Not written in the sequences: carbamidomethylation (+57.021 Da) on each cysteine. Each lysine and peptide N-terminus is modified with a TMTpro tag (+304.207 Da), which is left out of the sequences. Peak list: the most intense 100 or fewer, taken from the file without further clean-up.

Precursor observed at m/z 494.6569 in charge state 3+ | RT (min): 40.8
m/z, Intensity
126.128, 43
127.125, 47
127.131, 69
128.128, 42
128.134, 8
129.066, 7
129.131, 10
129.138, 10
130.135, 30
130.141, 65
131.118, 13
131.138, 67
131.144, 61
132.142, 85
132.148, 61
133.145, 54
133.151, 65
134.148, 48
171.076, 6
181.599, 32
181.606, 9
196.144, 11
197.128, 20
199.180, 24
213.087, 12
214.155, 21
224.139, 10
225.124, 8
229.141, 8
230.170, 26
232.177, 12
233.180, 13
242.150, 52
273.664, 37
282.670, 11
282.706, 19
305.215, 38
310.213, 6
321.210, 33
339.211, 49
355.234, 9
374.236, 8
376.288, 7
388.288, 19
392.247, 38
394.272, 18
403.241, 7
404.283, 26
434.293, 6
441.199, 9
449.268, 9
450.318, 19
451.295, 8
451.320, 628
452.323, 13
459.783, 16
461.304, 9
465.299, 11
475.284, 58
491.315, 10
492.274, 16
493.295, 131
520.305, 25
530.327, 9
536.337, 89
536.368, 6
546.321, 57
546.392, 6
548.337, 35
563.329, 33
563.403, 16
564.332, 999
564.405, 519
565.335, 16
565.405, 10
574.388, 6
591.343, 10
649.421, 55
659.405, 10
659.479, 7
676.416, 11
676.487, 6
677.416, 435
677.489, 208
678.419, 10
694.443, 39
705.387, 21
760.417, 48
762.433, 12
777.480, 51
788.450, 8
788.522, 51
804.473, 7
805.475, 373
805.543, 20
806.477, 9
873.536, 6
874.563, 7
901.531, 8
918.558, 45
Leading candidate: STALQLLK (prob. 0.99)
Modifications: only the fixed ones; Chemical formula: C55[13C]14H122N12[15N]4O18; Precursor mass error: +1.0 ppm; Intensity explained: 83%; Backbone bonds with an ion: 6 of 7; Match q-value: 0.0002; Measured neutral mass: 1480.949 Da; Specificity: one end was not made by the enzyme; Residues whose order the peaks leave open: T2-A3
Fragment ions:
451.320	y1
564.405	y2
282.706	y2^2
677.489	y3
805.543	y4
392.247	b1
564.332	b3
677.416	b4
805.475	b5
918.558	b6
434.293	y1-NH3
546.392	y2-H2O
659.479	y3-H2O
788.522	y4-NH3
475.284	b2-H2O
546.321	b3-H2O
659.405	b4-H2O
788.450	b5-NH3
901.531	b6-NH3
465.299	a2
536.337	a3
649.421	a4
777.480	a5
214.155	LQ-CO internal
242.150	LQ internal
355.234	LQL internal
305.215	cleaved tag
126.128	reporter
127.125	reporter
127.131	reporter
128.128	reporter
128.134	reporter
129.131	reporter
129.138	reporter
130.135	reporter
130.141	reporter
131.138	reporter
131.144	reporter
132.142	reporter
132.148	reporter
133.145	reporter
133.151	reporter
134.148	reporter
452.323	y1+i
565.335	b3+i
565.405	y2+i
678.419	b4+i
806.477	b5+i

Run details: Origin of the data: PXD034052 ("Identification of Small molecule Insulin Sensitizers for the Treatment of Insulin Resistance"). Sample origin: Mus musculus. Sample conditions: multiplex: pooled TMTpro-16plex channels of mixed experimental conditions. Digestion enzyme: trypsin. Fragmentation: HCD; instrument: Orbitrap Eclipse.